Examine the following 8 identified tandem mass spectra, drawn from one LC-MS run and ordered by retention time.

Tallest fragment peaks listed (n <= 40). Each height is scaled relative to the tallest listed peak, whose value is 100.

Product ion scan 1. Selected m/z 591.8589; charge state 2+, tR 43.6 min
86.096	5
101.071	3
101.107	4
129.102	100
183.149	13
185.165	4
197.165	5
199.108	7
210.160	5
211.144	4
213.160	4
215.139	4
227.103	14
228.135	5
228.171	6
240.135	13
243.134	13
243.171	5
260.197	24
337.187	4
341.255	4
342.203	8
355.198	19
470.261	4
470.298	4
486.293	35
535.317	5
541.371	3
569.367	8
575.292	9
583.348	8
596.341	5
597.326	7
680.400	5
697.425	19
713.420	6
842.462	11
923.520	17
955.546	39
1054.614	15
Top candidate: KVLEVQPEKL
Estimated confidence: high, 99%
Intensity explained: 69% | Bonds covered: 7 of 9
Annotation:
86.096	5	Imm-L/I
101.071	3	Imm-Q
101.107	4	a1
129.102	100	?
183.149	13	?
185.165	4	internal VL-CO
197.165	5	?
199.108	7	internal PE-CO
210.160	5	b2-H2O
211.144	4	b2-NH3
213.160	4	internal VL
215.139	4	internal LE-CO
227.103	14	internal PE
228.135	5	internal VQ
228.171	6	b2
240.135	13	?
243.134	13	internal LE
243.171	5	y2-NH3
260.197	24	y2
337.187	4	internal PEK-H2O
341.255	4	b3
342.203	8	internal VLE
355.198	19	internal PEK
470.261	4	internal LEVQ
470.298	4	b4
486.293	35	y4
535.317	5	?
541.371	3	a5
569.367	8	b5
575.292	9	?
583.348	8	p-NH3++
596.341	5	y5-H2O
597.326	7	y5-NH3
680.400	5	b6-NH3
697.425	19	b6
713.420	6	y6
842.462	11	y7
923.520	17	b8
955.546	39	y8
1054.614	15	y9

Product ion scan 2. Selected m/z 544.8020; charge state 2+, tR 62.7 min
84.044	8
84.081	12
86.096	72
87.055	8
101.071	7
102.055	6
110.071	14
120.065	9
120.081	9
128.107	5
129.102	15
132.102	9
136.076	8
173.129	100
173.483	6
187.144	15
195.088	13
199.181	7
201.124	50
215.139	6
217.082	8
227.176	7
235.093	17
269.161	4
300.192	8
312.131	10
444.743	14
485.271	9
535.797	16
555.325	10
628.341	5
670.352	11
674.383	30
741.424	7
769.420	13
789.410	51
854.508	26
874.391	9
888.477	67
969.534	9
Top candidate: SLVDGRIIDT
Estimated confidence: high, 99%
Intensity explained: 73% | Bonds covered: 7 of 9
Annotation:
84.044	8	?
84.081	12	?
86.096	72	Imm-L/I
87.055	8	?
101.071	7	?
102.055	6	y1-H2O
110.071	14	?
120.065	9	y1
120.081	9	?
128.107	5	?
129.102	15	?
132.102	9	?
136.076	8	?
173.129	100	a2
173.483	6	?
187.144	15	?
195.088	13	?
199.181	7	internal II-CO
201.124	50	b2
215.139	6	?
217.082	8	y2-H2O
227.176	7	internal II
235.093	17	y2
269.161	4	?
300.192	8	b3
312.131	10	?
444.743	14	y8++
485.271	9	b9++
535.797	16	p-H2O++
555.325	10	?
628.341	5	b6
670.352	11	?
674.383	30	y6
741.424	7	b7
769.420	13	?
789.410	51	y7
854.508	26	b8
874.391	9	?
888.477	67	y8
969.534	9	b9

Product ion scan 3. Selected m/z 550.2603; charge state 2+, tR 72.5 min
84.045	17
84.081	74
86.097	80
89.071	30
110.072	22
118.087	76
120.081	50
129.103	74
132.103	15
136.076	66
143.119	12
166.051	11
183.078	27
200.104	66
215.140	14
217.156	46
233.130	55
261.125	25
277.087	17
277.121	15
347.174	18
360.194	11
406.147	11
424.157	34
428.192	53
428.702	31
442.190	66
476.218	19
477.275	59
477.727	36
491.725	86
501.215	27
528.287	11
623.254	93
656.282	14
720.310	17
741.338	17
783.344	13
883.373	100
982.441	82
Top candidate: AQFEM[Oxidation]PYVV
Estimated confidence: high, 99%
Intensity explained: 57% | Bonds covered: 7 of 8
Annotation:
84.045	17	Imm-E-H2O
84.081	74	?
86.097	80	?
89.071	30	?
110.072	22	?
118.087	76	y1
120.081	50	Imm-F
129.103	74	?
132.103	15	?
136.076	66	Imm-Y
143.119	12	?
166.051	11	?
183.078	27	b2-NH3
200.104	66	b2
215.140	14	?
217.156	46	y2
233.130	55	internal PY-CO
261.125	25	internal PY
277.087	17	internal EM[Oxidation]
277.121	15	internal FE
347.174	18	b3
360.194	11	internal PYV
406.147	11	internal FEM[Oxidation]-H2O
424.157	34	internal FEM[Oxidation]
428.192	53	?
428.702	31	?
442.190	66	?
476.218	19	b4
477.275	59	y4
477.727	36	?
491.725	86	?
501.215	27	?
528.287	11	?
623.254	93	b5
656.282	14	?
720.310	17	b6
741.338	17	?
783.344	13	?
883.373	100	b7
982.441	82	b8

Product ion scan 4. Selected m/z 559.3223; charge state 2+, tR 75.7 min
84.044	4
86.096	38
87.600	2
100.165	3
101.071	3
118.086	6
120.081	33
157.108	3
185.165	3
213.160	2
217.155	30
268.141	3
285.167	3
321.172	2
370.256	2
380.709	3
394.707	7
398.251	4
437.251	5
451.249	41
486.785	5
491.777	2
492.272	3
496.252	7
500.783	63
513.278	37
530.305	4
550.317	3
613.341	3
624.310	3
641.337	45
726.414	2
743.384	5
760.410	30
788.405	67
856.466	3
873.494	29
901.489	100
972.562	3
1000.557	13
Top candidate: RQIDQFLVV
Estimated confidence: high, 99%
Intensity explained: 94% | Bonds covered: 7 of 8
Annotation:
84.044	4	Imm-Q-NH3
86.096	38	Imm-L/I
87.600	2	?
100.165	3	?
101.071	3	Imm-Q
118.086	6	y1
120.081	33	Imm-F
157.108	3	?
185.165	3	internal LV-CO
213.160	2	internal LV
217.155	30	y2
268.141	3	b2-NH3
285.167	3	b2
321.172	2	b5++
370.256	2	a3
380.709	3	?
394.707	7	b6++
398.251	4	b3
437.251	5	?
451.249	41	b7++
486.785	5	?
491.777	2	b8-H2O++
492.272	3	b8-NH3++
496.252	7	b4-NH3
500.783	63	b8++
513.278	37	b4
530.305	4	?
550.317	3	p-H2O++
613.341	3	a5
624.310	3	b5-NH3
641.337	45	b5
726.414	2	?
743.384	5	?
760.410	30	a6
788.405	67	b6
856.466	3	?
873.494	29	a7
901.489	100	b7
972.562	3	a8
1000.557	13	b8

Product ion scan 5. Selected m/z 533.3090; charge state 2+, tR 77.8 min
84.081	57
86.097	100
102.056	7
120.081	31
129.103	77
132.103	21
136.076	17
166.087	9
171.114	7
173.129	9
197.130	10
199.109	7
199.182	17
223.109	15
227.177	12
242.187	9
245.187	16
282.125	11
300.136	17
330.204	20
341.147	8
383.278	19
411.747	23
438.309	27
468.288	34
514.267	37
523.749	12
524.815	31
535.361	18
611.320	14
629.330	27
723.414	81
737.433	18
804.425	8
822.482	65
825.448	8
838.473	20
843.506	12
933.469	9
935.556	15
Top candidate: KIIGQFGVGF
Estimated confidence: fairly high, 90%
Intensity explained: 24% | Bonds covered: 3 of 9
Annotation:
84.081	57	Imm-K-NH3
86.097	100	Imm-L/I
102.056	7	?
120.081	31	Imm-F
129.103	77	?
132.103	21	?
136.076	17	?
166.087	9	y1
171.114	7	?
173.129	9	?
197.130	10	?
199.109	7	?
199.182	17	?
223.109	15	y2
227.177	12	?
242.187	9	b2
245.187	16	?
282.125	11	?
300.136	17	?
330.204	20	?
341.147	8	?
383.278	19	?
411.747	23	?
438.309	27	?
468.288	34	?
514.267	37	?
523.749	12	?
524.815	31	?
535.361	18	?
611.320	14	?
629.330	27	?
723.414	81	?
737.433	18	?
804.425	8	?
822.482	65	?
825.448	8	?
838.473	20	?
843.506	12	b8
933.469	9	?
935.556	15	?

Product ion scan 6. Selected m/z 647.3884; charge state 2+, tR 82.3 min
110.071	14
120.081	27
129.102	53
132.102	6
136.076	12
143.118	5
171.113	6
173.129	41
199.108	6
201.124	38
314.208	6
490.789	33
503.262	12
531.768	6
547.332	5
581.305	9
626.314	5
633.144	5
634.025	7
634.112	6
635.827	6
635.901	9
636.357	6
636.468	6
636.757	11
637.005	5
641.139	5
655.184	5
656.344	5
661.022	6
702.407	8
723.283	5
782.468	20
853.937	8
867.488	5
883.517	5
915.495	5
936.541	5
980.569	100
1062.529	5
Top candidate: SLIPTPRLHFL
Estimated confidence: high, 99%
Intensity explained: 59% | Bonds covered: 5 of 10
Annotation:
110.071	14	Imm-H
120.081	27	Imm-F
129.102	53	?
132.102	6	y1
136.076	12	?
143.118	5	?
171.113	6	internal PT-CO
173.129	41	a2
199.108	6	internal PT
201.124	38	b2
314.208	6	b3
490.789	33	y8++
503.262	12	?
531.768	6	?
547.332	5	y9++
581.305	9	?
626.314	5	?
633.144	5	?
634.025	7	?
634.112	6	?
635.827	6	?
635.901	9	?
636.357	6	?
636.468	6	?
636.757	11	?
637.005	5	?
641.139	5	?
655.184	5	?
656.344	5	?
661.022	6	?
702.407	8	internal PTPRLH
723.283	5	?
782.468	20	y6
853.937	8	?
867.488	5	?
883.517	5	y7
915.495	5	?
936.541	5	?
980.569	100	y8
1062.529	5	?

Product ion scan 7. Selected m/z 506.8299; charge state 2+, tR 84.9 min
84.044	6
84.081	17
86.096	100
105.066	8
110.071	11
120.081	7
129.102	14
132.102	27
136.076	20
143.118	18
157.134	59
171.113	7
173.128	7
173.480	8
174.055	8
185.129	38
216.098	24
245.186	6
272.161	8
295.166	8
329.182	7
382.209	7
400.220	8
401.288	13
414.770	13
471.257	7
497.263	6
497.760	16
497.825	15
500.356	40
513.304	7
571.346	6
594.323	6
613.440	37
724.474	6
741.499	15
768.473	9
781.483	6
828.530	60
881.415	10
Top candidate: ALSQIVRLL
Estimated confidence: high, 99%
Intensity explained: 73% | Bonds covered: 7 of 8
Annotation:
84.044	6	Imm-Q-NH3
84.081	17	?
86.096	100	Imm-L/I
105.066	8	?
110.071	11	?
120.081	7	?
129.102	14	?
132.102	27	y1
136.076	20	?
143.118	18	?
157.134	59	a2
171.113	7	?
173.128	7	?
173.480	8	?
174.055	8	?
185.129	38	b2
216.098	24	internal SQ
245.186	6	y2
272.161	8	b3
295.166	8	?
329.182	7	internal LSQ
382.209	7	b4-H2O
400.220	8	b4
401.288	13	y3
414.770	13	y7++
471.257	7	?
497.263	6	?
497.760	16	?
497.825	15	p-H2O++
500.356	40	y4
513.304	7	b5
571.346	6	?
594.323	6	?
613.440	37	y5
724.474	6	y6-NH3
741.499	15	y6
768.473	9	b7
781.483	6	?
828.530	60	y7
881.415	10	?

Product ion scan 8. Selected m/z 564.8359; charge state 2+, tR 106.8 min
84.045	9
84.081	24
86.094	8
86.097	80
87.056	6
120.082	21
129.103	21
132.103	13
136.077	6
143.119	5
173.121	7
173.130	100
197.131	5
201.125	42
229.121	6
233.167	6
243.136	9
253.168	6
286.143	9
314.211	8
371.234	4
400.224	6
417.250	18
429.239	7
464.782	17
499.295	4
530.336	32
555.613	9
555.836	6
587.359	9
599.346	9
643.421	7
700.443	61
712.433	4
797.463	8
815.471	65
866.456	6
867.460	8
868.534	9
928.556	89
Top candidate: SILDGIIREL
Estimated confidence: high, 99%
Intensity explained: 80% | Bonds covered: 8 of 9
Annotation:
84.045	9	Imm-E-H2O
84.081	24	?
86.094	8	?
86.097	80	Imm-L/I
87.056	6	?
120.082	21	?
129.103	21	?
132.103	13	y1
136.077	6	?
143.119	5	?
173.121	7	?
173.130	100	a2
197.131	5	?
201.125	42	b2
229.121	6	internal LD
233.167	6	?
243.136	9	y2-H2O
253.168	6	?
286.143	9	internal LDG
314.211	8	b3
371.234	4	?
400.224	6	y3-NH3
417.250	18	y3
429.239	7	b4
464.782	17	y8++
499.295	4	b9++
530.336	32	y4
555.613	9	?
555.836	6	p-H2O++
587.359	9	?
599.346	9	b6
643.421	7	y5
700.443	61	y6
712.433	4	b7
797.463	8	y7-H2O
815.471	65	y7
866.456	6	?
867.460	8	?
868.534	9	b8
928.556	89	y8

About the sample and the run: Source species: Homo sapiens. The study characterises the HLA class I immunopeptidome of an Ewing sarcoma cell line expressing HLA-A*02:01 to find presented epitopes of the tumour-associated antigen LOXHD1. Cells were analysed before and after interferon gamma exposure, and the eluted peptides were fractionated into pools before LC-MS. Experimental condition: run type: fraction series; strain: SK-N-MC expressing HLA-A*02:01; material: cells; health: Ewing sarcoma; treatment: interferon gamma; dose: 100 IU/mL; time: 24 h; extract: HLA class I peptides (bb7.2 immunoprecipitation); fraction: 7. The peptides were analyzed without enzymatic digestion. The instrument was Orbitrap Fusion, and the fragmentation method was HCD.